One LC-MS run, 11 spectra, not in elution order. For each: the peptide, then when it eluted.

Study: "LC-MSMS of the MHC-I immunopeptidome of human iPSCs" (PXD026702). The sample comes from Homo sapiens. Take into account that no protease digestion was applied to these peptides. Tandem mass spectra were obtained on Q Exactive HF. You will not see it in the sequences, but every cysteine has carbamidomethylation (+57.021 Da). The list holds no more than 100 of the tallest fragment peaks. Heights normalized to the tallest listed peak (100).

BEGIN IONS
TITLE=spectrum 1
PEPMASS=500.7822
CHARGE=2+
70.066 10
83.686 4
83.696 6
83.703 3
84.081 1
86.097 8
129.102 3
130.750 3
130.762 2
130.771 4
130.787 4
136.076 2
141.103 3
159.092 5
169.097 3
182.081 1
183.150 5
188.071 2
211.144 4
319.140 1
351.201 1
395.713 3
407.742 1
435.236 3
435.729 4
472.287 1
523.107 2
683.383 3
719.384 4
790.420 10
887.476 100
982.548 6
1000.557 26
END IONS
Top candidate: LPAGSKKNW, 99%
Assignments: 887.476 (y8), 1000.557 (precursor), 70.066 (imm(P)), 790.420 (y7), 86.097 (imm(L/I)), 183.150 (a2), 159.092 (imm(W)), 435.729 (y8-17(2+)), 719.384 (y6), 211.144 (b2), 435.236 (y8-18(2+)), 169.097 (internal PA), 395.713 (y7(2+)), 141.103 (internal PA-28), 319.140 (y2), 84.081 (imm(K-17))
RT (min): 32.5

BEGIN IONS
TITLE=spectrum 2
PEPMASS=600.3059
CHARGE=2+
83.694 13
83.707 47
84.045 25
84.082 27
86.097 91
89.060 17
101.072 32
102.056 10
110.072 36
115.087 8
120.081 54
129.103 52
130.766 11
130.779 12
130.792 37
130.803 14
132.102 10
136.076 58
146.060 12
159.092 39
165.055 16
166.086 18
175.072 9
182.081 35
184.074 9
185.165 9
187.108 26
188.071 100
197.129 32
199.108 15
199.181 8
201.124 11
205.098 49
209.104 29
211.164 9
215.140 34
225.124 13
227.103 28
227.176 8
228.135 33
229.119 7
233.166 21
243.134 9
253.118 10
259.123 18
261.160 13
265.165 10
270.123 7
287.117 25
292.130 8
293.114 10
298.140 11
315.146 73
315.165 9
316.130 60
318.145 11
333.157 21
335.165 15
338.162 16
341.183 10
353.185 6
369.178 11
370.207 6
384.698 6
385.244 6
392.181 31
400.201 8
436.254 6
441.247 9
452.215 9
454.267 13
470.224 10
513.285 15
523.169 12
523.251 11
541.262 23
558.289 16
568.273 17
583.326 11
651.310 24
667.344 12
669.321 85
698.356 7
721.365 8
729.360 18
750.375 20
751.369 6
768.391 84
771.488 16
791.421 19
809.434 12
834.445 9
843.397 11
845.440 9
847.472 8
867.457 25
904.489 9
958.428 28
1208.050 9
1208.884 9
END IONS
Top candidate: TPEAAAQVVQW, 99%
Assignments: 669.321 (b7), 768.391 (b8), 315.146 (y2-18), 316.130 (y2-17), 205.098 (y1), 159.092 (imm(W)), 101.072 (imm(Q)), 867.457 (b9), 84.045 (imm(E-18)), 651.310 (b7-18), 541.262 (b6), 333.157 (y2), 750.375 (b8-18), 568.273 (internal PEAAAQ), 199.108 (b2), 513.285 (y4-18), 369.178 (internal PEAA), 298.140 (internal PEA), 523.251 (b6-18), 470.224 (b5), 102.056 (imm(E)), 452.215 (b5-18), 751.369 (b8-17), 370.207 (internal AAQV)
RT (min): 65.7

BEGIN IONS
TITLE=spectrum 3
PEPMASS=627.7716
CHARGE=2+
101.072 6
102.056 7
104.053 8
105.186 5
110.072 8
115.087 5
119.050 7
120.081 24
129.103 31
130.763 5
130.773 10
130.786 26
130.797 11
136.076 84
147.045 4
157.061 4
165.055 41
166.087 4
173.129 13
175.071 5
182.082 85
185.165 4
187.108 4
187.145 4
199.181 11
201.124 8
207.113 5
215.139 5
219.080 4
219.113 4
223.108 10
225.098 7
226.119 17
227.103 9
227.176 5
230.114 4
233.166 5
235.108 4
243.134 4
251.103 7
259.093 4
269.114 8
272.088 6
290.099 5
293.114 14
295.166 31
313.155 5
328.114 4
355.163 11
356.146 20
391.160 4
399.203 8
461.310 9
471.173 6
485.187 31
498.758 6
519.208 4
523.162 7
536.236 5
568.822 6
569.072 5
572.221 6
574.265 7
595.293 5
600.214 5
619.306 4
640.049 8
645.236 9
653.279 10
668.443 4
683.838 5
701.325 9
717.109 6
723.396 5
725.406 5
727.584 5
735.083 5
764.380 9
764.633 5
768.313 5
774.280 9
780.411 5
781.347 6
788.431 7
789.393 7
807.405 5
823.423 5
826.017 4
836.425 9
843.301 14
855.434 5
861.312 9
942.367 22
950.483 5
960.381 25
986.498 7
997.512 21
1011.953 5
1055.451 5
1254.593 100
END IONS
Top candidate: SSDPEEESVLY, 99%
Assignments: 182.082 (y1), 136.076 (imm(Y)), 485.187 (internal PEEE), 295.166 (y2), 960.381 (b9), 942.367 (b9-18), 356.146 (internal PEE), 843.301 (b8-18), 861.312 (b8), 774.280 (b7), 645.236 (b6), 102.056 (imm(E)), 572.221 (internal PEEES), 471.173 (internal DPEE), 272.088 (b3-18), 1055.451 (b10-18), 175.071 (b2), 290.099 (b3), 157.061 (b2-18)
RT (min): 54.2

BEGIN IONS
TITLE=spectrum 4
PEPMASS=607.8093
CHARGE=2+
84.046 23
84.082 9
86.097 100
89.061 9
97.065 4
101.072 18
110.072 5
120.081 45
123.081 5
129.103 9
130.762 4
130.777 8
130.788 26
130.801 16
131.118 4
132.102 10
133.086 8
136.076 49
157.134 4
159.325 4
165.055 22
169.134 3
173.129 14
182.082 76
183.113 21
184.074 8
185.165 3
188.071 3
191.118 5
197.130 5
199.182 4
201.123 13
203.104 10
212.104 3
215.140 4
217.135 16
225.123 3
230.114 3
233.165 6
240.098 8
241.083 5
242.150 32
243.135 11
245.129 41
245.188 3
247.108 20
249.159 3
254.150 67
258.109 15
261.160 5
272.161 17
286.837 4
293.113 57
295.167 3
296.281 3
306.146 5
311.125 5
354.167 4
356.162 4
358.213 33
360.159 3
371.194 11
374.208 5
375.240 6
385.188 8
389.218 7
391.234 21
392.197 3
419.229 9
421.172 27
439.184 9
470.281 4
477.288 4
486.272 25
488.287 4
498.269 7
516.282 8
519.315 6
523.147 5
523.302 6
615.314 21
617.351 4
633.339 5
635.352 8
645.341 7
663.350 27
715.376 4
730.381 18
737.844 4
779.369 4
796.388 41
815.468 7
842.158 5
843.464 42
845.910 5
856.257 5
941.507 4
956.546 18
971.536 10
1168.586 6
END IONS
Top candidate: LSAFPFLQEY, 99%
Assignments: 86.097 (imm(L/I)), 182.082 (y1), 254.150 (b3-18), 293.113 (y2-18), 136.076 (imm(Y)), 120.081 (imm(F)), 245.129 (internal FP), 796.388 (y6), 358.213 (internal PFL), 242.150 (internal LQ), 663.350 (b6), 421.172 (y3-18), 486.272 (internal PFLQ), 84.046 (imm(E-18)), 391.234 (a4), 183.113 (b2-18), 615.314 (internal PFLQE), 101.072 (imm(Q)), 272.161 (b3), 217.135 (internal FP-28), 258.109 (internal QE), 173.129 (a2), 201.123 (b2), 371.194 (internal LQE), 419.229 (b4), 439.184 (y3), 240.098 (internal QE-18), 635.352 (a6), 516.282 (b5), 645.341 (b6-18), 389.218 (internal FLQ), 498.269 (b5-18), 233.165 (internal FL-28), 311.125 (y2), 261.160 (internal FL), 306.146 (internal SAF), 779.369 (y6-17), 488.287 (a5), 392.197 (internal FPF), 230.114 (internal QE-28)
RT (min): 95.5

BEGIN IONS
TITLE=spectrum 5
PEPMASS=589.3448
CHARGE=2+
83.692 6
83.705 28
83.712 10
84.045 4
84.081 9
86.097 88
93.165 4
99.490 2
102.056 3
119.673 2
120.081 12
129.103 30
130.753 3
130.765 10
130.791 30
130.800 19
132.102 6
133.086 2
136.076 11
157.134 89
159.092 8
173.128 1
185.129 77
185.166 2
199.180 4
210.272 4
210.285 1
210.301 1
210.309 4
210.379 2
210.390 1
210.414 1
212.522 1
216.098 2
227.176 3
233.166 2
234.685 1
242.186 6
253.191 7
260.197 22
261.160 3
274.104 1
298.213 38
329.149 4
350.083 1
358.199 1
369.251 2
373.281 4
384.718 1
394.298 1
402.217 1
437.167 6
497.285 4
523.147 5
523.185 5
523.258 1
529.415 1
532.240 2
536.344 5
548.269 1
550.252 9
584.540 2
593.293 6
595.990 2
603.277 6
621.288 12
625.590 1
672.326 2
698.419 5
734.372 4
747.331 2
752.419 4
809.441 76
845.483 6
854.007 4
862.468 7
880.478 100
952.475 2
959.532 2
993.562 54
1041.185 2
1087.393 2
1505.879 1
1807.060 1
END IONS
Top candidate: ALLAGSEYLKL, 99%
Assignments: 880.478 (y8), 157.134 (a2), 86.097 (imm(L/I)), 185.129 (b2), 809.441 (y7), 993.562 (y9), 298.213 (b3), 260.197 (y2), 136.076 (imm(Y)), 84.081 (imm(K-17)), 862.468 (y8-18), 437.167 (internal GSEY), 132.102 (y1), 242.186 (y2-18), 536.344 (y4), 199.180 (internal LL-28), 373.281 (y3), 752.419 (y6), 84.045 (imm(E-18)), 497.285 (y9(2+)), 102.056 (imm(E)), 227.176 (internal LL), 369.251 (b4), 216.098 (internal AGS), 274.104 (internal GSE)
RT (min): 78.3

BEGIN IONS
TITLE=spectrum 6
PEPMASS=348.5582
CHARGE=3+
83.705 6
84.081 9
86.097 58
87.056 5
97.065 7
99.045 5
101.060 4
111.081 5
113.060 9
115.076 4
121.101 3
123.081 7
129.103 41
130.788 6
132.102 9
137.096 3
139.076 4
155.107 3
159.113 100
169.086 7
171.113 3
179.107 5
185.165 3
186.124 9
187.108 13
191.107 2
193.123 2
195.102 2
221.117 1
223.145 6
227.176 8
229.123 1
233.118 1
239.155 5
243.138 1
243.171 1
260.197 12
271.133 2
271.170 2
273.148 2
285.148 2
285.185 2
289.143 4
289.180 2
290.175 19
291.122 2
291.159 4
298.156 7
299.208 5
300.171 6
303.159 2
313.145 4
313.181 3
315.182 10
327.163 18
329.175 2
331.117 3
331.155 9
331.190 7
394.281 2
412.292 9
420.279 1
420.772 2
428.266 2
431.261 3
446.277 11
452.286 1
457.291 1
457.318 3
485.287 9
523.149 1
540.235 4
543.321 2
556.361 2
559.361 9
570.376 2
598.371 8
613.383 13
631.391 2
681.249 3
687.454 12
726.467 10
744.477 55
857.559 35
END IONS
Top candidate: SVLGKIWKL, 99%
Assignments: 159.113 (a2), 86.097 (imm(L/I)), 744.477 (y6), 857.559 (y7), 187.108 (b2), 687.454 (y5), 260.197 (y2), 446.277 (y3), 315.182 (internal WK), 412.292 (internal LGKI), 485.287 (internal GKIW), 84.081 (imm(K-17)), 186.124 (internal GK), 132.102 (y1), 559.361 (y4), 300.171 (internal IW), 299.208 (internal LGK), 171.113 (internal LG), 428.266 (y3-18), 420.772 (y7-17(2+)), 556.361 (internal KIWK), 243.171 (y2-17)
RT (min): 77.2

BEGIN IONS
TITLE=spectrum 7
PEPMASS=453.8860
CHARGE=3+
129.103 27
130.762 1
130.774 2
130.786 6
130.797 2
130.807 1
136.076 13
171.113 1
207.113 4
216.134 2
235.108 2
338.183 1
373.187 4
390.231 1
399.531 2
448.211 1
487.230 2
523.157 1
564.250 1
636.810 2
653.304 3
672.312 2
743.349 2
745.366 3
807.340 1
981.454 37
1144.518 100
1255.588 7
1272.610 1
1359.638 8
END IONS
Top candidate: SKYGRDWERY, 99%
Assignments: 1144.518 (y8), 981.454 (y7), 136.076 (imm(Y)), 1359.638 (precursor), 1255.588 (y9-17), 653.304 (y4), 636.810 (y9(2+)), 216.134 (b2), 338.183 (y2), 564.250 (y8-17(2+)), 1272.610 (y9), 448.211 (precursor-17(3+))
RT (min): 39.2

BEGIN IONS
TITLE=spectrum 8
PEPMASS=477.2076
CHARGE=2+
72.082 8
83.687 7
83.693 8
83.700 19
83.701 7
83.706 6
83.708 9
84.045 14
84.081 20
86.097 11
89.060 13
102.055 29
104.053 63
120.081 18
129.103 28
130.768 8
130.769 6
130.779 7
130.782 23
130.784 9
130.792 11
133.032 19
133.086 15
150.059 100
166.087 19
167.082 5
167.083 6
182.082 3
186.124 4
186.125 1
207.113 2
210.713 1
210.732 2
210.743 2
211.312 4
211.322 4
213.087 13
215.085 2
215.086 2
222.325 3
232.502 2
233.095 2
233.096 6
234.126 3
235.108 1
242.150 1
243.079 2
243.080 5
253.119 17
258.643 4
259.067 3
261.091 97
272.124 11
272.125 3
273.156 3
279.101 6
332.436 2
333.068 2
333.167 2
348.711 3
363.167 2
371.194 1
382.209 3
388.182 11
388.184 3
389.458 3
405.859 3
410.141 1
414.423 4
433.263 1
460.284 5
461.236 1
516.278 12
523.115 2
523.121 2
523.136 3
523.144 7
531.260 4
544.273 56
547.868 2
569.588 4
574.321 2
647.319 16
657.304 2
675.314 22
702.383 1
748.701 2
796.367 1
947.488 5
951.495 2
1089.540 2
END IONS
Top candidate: SGKDGVMEM, 98%
Assignments: 150.059 (y1), 261.091 (y2-18), 104.053 (imm(M)), 544.273 (b6), 102.055 (imm(E)), 675.314 (b7), 84.081 (imm(K-17)), 647.319 (a7), 84.045 (imm(E-18)), 516.278 (a6), 272.124 (internal DGV), 388.182 (b4), 72.082 (imm(V)), 279.101 (y2), 186.124 (internal GK), 273.156 (b3), 657.304 (b7-18), 410.141 (y3)
RT (min): 43.8

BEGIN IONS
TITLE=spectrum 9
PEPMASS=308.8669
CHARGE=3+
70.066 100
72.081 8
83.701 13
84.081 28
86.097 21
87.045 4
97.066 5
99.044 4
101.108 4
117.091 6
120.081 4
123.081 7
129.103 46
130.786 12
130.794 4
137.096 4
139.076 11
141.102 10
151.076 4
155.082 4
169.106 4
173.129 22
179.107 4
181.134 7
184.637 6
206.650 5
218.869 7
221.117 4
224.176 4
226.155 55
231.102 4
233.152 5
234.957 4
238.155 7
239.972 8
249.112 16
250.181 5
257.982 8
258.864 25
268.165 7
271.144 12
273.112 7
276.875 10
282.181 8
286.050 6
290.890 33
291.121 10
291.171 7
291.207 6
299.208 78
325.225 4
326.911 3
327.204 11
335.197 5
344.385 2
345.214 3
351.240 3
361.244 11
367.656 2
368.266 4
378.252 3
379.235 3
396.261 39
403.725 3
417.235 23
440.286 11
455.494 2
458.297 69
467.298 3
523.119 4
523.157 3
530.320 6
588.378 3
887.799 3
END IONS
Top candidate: KLGPAPKTL, 99%
Assignments: 70.066 (imm(P)), 299.208 (b3), 458.297 (y4), 226.155 (internal PK), 396.261 (b4), 84.081 (imm(K-17)), 86.097 (imm(L/I)), 327.204 (internal PKT), 361.244 (y3), 440.286 (y4-18), 141.102 (b3-18(2+)), 282.181 (b3-17), 268.165 (internal LGP), 233.152 (y2), 368.266 (a4), 155.082 (internal GP), 101.108 (a1), 224.176 (b2-18), 467.298 (b5), 379.235 (b4-17), 378.252 (b4-18)
RT (min): 37.2

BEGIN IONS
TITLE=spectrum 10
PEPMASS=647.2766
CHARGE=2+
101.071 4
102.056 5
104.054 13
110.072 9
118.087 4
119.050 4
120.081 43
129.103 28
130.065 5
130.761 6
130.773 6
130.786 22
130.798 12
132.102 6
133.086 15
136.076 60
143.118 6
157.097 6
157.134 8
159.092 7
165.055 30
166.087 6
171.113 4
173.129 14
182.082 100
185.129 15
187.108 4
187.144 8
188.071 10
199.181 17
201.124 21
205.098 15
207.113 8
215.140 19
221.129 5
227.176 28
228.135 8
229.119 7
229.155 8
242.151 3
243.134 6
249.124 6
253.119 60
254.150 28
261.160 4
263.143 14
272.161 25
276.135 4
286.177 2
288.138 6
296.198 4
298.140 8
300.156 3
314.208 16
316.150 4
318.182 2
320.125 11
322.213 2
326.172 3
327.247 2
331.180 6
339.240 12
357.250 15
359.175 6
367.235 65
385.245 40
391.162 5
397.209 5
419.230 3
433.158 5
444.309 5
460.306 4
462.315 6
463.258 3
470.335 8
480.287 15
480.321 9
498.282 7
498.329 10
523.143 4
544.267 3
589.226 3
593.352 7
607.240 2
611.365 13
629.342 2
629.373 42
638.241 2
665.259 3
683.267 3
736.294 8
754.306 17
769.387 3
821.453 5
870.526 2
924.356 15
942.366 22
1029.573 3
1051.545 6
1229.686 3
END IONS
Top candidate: FTDDGFAMGVAY, 99%
Assignments: 182.082 (y1), 136.076 (imm(Y)), 253.119 (y2), 120.081 (imm(F)), 942.366 (b9), 754.306 (b7), 924.356 (b9-18), 104.054 (imm(M)), 320.125 (internal DGF), 228.135 (internal GVA), 736.294 (b7-18), 359.175 (internal AMGV), 288.138 (internal MGV), 249.124 (b2), 221.129 (a2), 391.162 (internal DGFA), 276.135 (internal GFA), 665.259 (b6-18), 683.267 (b6)
RT (min): 75.9

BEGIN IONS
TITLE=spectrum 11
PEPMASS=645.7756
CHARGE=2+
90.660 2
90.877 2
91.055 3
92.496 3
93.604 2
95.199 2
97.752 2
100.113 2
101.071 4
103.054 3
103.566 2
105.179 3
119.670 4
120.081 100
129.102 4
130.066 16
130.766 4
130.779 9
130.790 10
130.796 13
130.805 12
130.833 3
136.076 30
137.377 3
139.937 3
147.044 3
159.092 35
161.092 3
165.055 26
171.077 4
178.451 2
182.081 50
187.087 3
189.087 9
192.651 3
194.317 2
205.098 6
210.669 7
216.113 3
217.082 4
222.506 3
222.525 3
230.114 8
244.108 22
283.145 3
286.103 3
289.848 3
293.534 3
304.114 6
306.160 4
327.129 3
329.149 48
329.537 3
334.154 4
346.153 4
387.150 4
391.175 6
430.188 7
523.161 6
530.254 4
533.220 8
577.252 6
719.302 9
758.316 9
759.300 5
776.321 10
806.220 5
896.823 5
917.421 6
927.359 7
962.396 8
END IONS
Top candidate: TSDTQWGWFY, 99%
Assignments: 120.081 (imm(F)), 182.081 (y1), 329.149 (y2), 159.092 (imm(W)), 136.076 (imm(Y)), 244.108 (internal WG), 776.321 (b7), 719.302 (b6), 189.087 (b2), 230.114 (internal TQ), 962.396 (b8), 533.220 (b5), 430.188 (internal WGW), 391.175 (internal GWF), 577.252 (internal WGWF), 304.114 (b3), 759.300 (b7-17), 334.154 (internal WF), 387.150 (b4-18), 217.082 (internal DT), 101.071 (imm(Q)), 171.077 (b2-18), 306.160 (internal WF-28), 286.103 (b3-18), 216.113 (internal WG-28), 161.092 (a2)
RT (min): 89.9